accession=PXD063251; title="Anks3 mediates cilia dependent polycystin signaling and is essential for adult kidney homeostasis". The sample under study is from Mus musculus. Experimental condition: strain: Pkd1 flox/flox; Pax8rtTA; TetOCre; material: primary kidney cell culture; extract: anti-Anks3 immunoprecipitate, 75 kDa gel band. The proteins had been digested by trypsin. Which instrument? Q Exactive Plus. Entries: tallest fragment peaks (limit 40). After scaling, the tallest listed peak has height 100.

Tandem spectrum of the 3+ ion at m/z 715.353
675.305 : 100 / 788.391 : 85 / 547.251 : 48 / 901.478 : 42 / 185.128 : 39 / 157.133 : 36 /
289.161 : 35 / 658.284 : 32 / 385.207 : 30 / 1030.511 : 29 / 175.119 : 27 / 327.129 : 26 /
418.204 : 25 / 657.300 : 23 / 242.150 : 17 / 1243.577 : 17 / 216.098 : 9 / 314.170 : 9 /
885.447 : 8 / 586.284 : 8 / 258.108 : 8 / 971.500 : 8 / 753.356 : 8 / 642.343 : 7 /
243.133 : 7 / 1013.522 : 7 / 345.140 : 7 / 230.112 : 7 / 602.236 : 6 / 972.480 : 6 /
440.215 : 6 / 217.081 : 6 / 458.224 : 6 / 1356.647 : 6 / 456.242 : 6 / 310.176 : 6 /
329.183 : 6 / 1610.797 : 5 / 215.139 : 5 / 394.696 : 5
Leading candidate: ALESQLQDTQELLQEENR
P(correct): 0.99
Intensity explained: 87% | Peptide ends: one end was not made by the enzyme | Residues whose order the peaks leave open: A1-L2, S4-L6, Q7-Q10
Fragment ions:
* 157.13 = a2
* 175.12 = y1
* 185.13 = b2
* 215.14 = int. LE-CO
* 216.10 = int. SQ
* 217.08 = int. ES
* 230.11 = int. TQ
* 242.15 = int. QL
* 243.13 = int. LE
* 258.11 = int. QE
* 289.16 = y2
* 314.17 = b3
* 327.13 = int. ESQ-H2O
* 329.18 = int. SQL
* 345.14 = int. ESQ
* 394.70 = y6^2
* 418.20 = y3
* 458.22 = int. LESQ
* 547.25 = y4
* 642.34 = b6
* 657.30 = y5-H2O
* 658.28 = y5-NH3
* 675.31 = y5
* 788.39 = y6
* 901.48 = y7
* 1030.51 = y8
* 1243.58 = b11
* 1356.65 = b12